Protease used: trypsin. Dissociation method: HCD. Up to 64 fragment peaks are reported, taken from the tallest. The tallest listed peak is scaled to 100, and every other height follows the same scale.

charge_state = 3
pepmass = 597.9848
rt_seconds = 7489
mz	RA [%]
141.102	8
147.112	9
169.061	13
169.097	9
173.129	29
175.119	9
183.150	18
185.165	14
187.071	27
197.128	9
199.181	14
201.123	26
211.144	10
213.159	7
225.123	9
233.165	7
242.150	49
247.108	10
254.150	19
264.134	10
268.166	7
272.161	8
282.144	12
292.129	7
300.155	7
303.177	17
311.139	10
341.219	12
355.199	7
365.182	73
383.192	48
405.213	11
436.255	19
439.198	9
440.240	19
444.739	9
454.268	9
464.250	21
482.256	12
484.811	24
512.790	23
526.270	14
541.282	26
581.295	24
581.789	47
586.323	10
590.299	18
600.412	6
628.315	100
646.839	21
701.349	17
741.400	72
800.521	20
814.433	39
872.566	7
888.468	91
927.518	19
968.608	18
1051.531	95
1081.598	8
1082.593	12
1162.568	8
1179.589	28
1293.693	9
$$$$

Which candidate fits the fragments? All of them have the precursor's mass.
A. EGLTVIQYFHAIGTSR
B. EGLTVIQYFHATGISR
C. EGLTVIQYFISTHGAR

C
Ion types: b and y; matched: 11 for A, 11 for B and 14 for C.

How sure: 99%
Annotated peaks: 628.315 y6 | 1051.531 b9 | 888.468 y8 | 242.150 int(IQ) | 383.192 b4-H2O | 581.789 y10-NH3++ | 173.129 int(TV-CO) | 1179.589 y10 | 187.071 b2 | 201.123 int(TV) | 541.282 y5 | 581.295 y10-H2O++ | 646.839 y11++ | 440.240 y4 | 590.299 y10++ | 303.177 y3 | 185.165 int(VI-CO) | 526.270 y9++ | 169.061 b2-H2O | 341.219 int(VIQ) | 282.144 b3-H2O | 482.256 b5-H2O | 405.213 int(IQY) | 311.139 int(YF) | 264.134 int(QY-CO) | 175.119 y1 | 444.739 y8++ | 439.198 int(QYF) | 272.161 a3 | 1162.568 y10-NH3 | 300.155 b3 | 292.129 int(QY) | 213.159 int(VI)